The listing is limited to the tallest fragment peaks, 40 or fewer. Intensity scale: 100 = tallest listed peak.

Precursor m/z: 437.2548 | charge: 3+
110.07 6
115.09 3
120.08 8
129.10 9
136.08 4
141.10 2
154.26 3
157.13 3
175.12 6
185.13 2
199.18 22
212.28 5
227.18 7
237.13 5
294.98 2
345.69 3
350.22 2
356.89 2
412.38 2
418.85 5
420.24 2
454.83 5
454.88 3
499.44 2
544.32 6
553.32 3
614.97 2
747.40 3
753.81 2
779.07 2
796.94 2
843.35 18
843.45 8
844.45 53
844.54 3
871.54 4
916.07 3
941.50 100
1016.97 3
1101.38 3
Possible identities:
* LLAAPPGHQLHR - 99%
Elemental formula: C59H96N20O14; Calculated mass: 1308.7415 Da; Explained intensity: 63%; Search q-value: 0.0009; Observed mass: 1308.743 Da; Order not fixed by the main ion series: Q9-H11
Annotated peaks: [(175.12, "y1"), (553.32, "y4"), (345.69, "y5^2+"), (747.40, "y6"), (844.45, "y7"), (941.50, "y8"), (227.18, "b2"), (199.18, "a2"), (157.13, "internal LA-28"), (185.13, "internal LA"), (110.07, "imm H")]

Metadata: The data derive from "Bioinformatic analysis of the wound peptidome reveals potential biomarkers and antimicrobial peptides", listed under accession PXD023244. The material is from Homo sapiens. Experimental condition: material: wound fluid; method: Q Exactive HF-X, label free, data-dependent acquisition. No enzymatic digestion preceded the measurement of these peptides.